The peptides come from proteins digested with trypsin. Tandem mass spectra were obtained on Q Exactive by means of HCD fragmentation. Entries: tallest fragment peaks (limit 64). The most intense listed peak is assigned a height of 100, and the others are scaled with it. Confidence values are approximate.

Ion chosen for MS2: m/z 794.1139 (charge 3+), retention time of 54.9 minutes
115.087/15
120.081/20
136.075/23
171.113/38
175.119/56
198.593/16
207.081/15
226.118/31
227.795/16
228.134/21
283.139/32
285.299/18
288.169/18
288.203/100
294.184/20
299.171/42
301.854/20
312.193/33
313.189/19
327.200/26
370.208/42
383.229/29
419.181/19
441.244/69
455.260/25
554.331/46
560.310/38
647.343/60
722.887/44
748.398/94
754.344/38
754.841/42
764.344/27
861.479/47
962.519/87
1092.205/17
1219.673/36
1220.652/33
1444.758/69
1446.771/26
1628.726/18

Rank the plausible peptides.
AVQAALPTLAPQGSITLTSGQLSR
ID confidence: 99%
Other possibilities: none in contention

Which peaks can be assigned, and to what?
ion	m/z
y7	748.398
y9	962.519
y14	1444.758
b5	441.244
y6	647.343
y1	175.119
y8	861.479
b6	554.331
y14^2	722.887
b3	299.171
b4	370.208
y5	560.310
b2	171.113
y12	1219.673
int LPT	312.193
int PQG	283.139
int PQ	226.118
int ALPT	383.229
int VQ	228.134
int LPT-18	294.184